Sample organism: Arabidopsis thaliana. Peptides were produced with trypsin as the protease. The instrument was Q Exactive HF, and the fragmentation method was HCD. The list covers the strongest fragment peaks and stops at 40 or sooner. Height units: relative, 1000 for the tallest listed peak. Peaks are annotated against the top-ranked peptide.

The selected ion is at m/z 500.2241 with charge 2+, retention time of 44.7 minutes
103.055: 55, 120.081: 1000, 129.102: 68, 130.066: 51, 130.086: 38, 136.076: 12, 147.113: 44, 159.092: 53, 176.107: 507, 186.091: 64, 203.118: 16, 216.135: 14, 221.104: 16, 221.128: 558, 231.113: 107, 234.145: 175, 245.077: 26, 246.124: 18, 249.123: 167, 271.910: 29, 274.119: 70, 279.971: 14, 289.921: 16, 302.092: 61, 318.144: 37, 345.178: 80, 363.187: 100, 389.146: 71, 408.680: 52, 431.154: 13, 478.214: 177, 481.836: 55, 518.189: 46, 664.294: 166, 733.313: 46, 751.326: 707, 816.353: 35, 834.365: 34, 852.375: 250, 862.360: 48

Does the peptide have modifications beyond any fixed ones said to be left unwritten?
No.

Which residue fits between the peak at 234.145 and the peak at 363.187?
A gap of 129.042 fits glutamate (E), residue mass 129.043.

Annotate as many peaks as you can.
147.113 -> y1, 234.145 -> y2, 363.187 -> y3, 478.214 -> y4, 664.294 -> y5, 751.326 -> y6, 852.375 -> y7, 249.123 -> b2, 129.102 -> y1-H2O, 130.086 -> y1-NH3, 216.135 -> y2-H2O, 345.178 -> y3-H2O, 733.313 -> y6-H2O, 834.365 -> y7-H2O, 231.113 -> b2-H2O, 318.144 -> b3-H2O, 221.128 -> a2, 245.077 -> int. DE, 246.124 -> int. SW-CO, 274.119 -> int. SW, 389.146 -> int. SWD, 431.154 -> int. WDE, 518.189 -> int. SWDE, 120.081 -> imm(F), 159.092 -> imm(W)

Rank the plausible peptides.
* FTSWDESK (confidence 99%)

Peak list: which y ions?
y1, y2, y3, y4, y5, y6 and y7.

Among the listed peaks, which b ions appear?
b2.

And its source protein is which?
Protein CHROMATIN REMODELING 24 (CHR24, Q8W103), residues 97 to 104; the same sequence is also encoded elsewhere (other genes: 4).

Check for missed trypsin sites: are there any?
The peptide contains none.